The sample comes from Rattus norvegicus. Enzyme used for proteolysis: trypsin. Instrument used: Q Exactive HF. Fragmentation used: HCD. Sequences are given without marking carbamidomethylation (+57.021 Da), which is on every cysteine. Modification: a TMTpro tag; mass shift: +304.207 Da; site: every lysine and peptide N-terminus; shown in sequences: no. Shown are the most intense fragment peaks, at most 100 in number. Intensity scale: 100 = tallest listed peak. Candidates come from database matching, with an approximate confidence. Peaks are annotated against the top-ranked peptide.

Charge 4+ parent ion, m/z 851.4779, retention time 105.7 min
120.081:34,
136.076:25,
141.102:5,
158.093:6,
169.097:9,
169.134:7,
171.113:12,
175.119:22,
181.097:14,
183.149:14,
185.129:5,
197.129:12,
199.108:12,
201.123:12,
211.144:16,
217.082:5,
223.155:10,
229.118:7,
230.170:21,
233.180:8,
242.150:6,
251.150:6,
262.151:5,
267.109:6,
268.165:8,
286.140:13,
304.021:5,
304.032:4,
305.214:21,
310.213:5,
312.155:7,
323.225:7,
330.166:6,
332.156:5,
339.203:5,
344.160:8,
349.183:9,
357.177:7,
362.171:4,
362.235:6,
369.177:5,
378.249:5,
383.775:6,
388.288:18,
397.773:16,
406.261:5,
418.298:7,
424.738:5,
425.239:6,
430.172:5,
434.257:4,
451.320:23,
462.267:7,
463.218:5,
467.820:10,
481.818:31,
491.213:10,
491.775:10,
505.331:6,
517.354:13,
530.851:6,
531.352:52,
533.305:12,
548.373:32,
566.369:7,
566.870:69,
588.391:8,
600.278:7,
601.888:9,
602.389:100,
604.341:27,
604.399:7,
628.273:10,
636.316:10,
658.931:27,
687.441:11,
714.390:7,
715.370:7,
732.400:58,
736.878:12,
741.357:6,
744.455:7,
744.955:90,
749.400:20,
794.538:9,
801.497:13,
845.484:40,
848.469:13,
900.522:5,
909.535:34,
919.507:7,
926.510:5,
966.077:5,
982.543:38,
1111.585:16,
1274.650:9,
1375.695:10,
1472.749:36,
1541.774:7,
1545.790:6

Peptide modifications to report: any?
No, there is none to report.

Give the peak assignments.
136.076 -> imm(Y), 141.102 -> internal-PA-CO, 158.093 -> y1-NH3, 169.097 -> internal-PA, 171.113 -> internal-AV, 175.119 -> y1, 181.097 -> internal-PT-H2O, 183.149 -> internal-LP-CO, 185.129 -> internal-AL, 199.108 -> internal-PT, 201.123 -> internal-LS, 211.144 -> internal-LP, 217.082 -> internal-TD, 223.155 -> internal-HI-CO, 229.118 -> internal-DL, 242.150 -> internal-IQ, 251.150 -> internal-HI, 262.151 -> y2, 267.109 -> internal-EH, 268.165 -> internal-PAV, 286.140 -> internal-LGD, 305.214 -> intact tag, 312.155 -> internal-DLT-H2O, 330.166 -> internal-DLT, 332.156 -> y3-NH3, 339.203 -> internal-PAVA, 344.160 -> internal-PTY-H2O, 349.183 -> y3, 357.177 -> internal-ALGD, 362.171 -> internal-PTY, 362.235 -> b1, 397.773 -> b2^2, 430.172 -> internal-YEH, 462.267 -> y4, 481.818 -> b4^2, 491.213 -> internal-PTYE, 491.775 -> y9^2, 531.352 -> b5^2, 533.305 -> y5, 566.870 -> b6^2, 602.389 -> b7^2, 604.341 -> y6, 628.273 -> internal-PTYEH, 658.931 -> b8^2, 687.441 -> b9^2, 714.390 -> y7-H2O, 715.370 -> y7-NH3, 732.400 -> y7, 736.878 -> y13^2, 741.357 -> internal-PTYEHI, 744.955 -> b10^2, 794.538 -> b2, 801.497 -> b11^2, 845.484 -> y8, 900.522 -> b13-H2O^2, 909.535 -> b13^2, 966.077 -> b14^2, 982.543 -> y9, 1111.585 -> y10, 1274.650 -> y11, 1375.695 -> y12, 1472.749 -> y13

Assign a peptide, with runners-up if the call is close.
GKPAVAALGDLTDLPTYEHIQAALSSR
Estimated probability: 0.99